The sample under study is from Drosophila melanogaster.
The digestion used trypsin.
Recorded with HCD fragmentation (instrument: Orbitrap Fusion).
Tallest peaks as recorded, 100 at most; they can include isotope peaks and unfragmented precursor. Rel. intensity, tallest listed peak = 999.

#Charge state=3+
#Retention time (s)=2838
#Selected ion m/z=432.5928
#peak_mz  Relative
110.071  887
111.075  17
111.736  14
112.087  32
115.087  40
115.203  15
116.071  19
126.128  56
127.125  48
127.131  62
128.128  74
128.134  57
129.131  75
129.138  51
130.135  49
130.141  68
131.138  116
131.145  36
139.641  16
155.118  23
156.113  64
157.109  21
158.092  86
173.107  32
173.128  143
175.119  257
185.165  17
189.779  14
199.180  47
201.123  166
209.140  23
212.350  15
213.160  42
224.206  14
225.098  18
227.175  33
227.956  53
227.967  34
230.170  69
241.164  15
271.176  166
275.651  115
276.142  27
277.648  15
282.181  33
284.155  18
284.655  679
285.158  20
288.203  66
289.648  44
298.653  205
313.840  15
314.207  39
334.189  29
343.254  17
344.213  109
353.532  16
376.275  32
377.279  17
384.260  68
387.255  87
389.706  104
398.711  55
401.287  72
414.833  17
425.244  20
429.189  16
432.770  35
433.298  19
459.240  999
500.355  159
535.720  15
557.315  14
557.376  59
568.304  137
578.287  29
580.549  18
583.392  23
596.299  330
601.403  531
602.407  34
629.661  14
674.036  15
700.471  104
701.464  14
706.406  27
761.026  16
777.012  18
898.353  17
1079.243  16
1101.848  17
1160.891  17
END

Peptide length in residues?
The peptide is 9 residues long.

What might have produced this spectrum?
(tmt)-NDHVTVILR
ID confidence: 99%
Alternatives: none close

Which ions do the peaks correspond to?
y1 at 175.119 | y2 at 288.203 | y3 at 401.287 | y4 at 500.355 | y5 at 601.403 | y6 at 700.471 | b1 at 344.213 | b2 at 459.240 | b3 at 596.299 | b3(2+) at 298.653 | b5(2+) at 398.711 | y1-18 at 157.109 | y1-17 at 158.092 | y2-17 at 271.176 | y3-17 at 384.260 | y5-18 at 583.392 | b3-18 at 578.287 | b3-18(2+) at 289.648 | b5-18(2+) at 389.706 | a3 at 568.304 | internal-VT-28 at 173.128 | internal-VI-28 at 185.165 | internal-IL-28 at 199.180 | internal-VT at 201.123 | internal-VI at 213.160 | internal-IL at 227.175 | internal-TVI at 314.207 | imm H at 110.071 | imm R-17 at 112.087 | cleaved tag at 230.170 | reporter at 126.128 | reporter at 127.125 | reporter at 127.131 | reporter at 128.128 | reporter at 128.134 | reporter at 129.131 | reporter at 129.138 | reporter at 130.135 | reporter at 130.141 | reporter at 131.138 | reporter at 131.145 | imm H M+1 at 111.075 | y5 M+1 at 602.407

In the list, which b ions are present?
b1, b2, b3 and b5.